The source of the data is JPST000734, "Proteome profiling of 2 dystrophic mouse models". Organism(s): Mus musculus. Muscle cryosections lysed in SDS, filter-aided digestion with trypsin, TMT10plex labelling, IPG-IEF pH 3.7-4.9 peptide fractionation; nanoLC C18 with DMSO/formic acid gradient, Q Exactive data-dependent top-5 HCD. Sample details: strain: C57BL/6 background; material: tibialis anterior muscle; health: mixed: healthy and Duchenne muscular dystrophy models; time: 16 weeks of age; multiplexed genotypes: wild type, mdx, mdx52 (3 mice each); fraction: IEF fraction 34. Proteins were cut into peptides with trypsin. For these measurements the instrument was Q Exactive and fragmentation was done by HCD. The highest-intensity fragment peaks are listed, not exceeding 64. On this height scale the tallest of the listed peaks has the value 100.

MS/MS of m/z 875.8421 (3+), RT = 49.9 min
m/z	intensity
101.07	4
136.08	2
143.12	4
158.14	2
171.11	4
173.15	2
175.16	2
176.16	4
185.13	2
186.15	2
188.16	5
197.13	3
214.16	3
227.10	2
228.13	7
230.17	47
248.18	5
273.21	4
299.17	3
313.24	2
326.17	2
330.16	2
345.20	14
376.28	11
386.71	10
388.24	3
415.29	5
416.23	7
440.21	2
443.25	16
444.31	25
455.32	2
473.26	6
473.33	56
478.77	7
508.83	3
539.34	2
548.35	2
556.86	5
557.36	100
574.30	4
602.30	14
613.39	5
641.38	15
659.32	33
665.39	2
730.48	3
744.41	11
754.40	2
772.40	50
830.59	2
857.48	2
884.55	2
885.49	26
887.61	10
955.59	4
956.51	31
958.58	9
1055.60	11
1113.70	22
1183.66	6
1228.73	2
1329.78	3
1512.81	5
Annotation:
101.07  imm(Q)
143.12  internal-GL-CO
171.11  internal-GL
185.13  internal-LA
227.10  internal-PE
228.13  internal-VQ
230.17  tag ion
299.17  internal-AVQ
330.16  internal-ITD
345.20  b1+
376.28  y1+
388.24  a2+
415.29  internal-GK[TMT6plex]
416.23  b2+
444.31  y4++
455.32  y2-H2O+
473.26  b3+
473.33  y2+
508.83  y5++
548.35  y6-H2O++
557.36  y6++
574.30  a4+
602.30  b4+
641.38  internal-PEGK[TMT6plex]
659.32  b5+
665.39  y8++
744.41  a6+
754.40  b6-H2O+
772.40  b6+
830.59  y3+
885.49  b7+
887.61  y4+
1055.60  b9+
1113.70  y6+
1183.66  b10+
1228.73  y7+
1329.78  y8+
1512.81  b13+
Rank 1: [TMT6plex]-DAGEGLLAVQITDPEGK[TMT6plex]PK[TMT6plex] [99%]
Elemental formula: C108[13C]12H200N25[15N]3O36
Theoretical neutral mass: 2624.4994 Da
Share of listed intensity explained: 80%
Bonds covered: 17 of 18
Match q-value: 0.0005